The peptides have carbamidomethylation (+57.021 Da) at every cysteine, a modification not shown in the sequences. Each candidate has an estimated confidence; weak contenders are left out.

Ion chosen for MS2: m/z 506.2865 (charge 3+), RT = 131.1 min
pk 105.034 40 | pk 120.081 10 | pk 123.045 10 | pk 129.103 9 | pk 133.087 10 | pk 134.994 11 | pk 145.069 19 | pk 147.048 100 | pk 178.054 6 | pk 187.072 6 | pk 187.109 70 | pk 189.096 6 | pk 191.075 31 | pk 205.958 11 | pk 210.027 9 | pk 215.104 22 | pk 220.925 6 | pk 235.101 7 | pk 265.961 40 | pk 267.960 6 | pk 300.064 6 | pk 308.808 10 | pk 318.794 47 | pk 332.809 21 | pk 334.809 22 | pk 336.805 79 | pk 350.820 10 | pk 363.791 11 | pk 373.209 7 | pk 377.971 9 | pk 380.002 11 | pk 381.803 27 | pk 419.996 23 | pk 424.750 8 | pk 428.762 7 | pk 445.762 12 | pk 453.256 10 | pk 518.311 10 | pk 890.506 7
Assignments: y3 +PEK = 373.209, y3(2+) = 187.109, y8 = 890.506, y8(2+) = 445.762, b2 +DV = 215.104, y1-18 = 129.103
Candidate peptides:
#1 DVEGILGPLHLPEK - 0.60
#2 another sequence or form - 0.40
Neutral mass: 1515.838 Da

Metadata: The study covers Leishmania tarentolae and Trypanosoma cruzi strain CL Brener. Proteins were proteolysed with trypsin. Instrument: Q Exactive.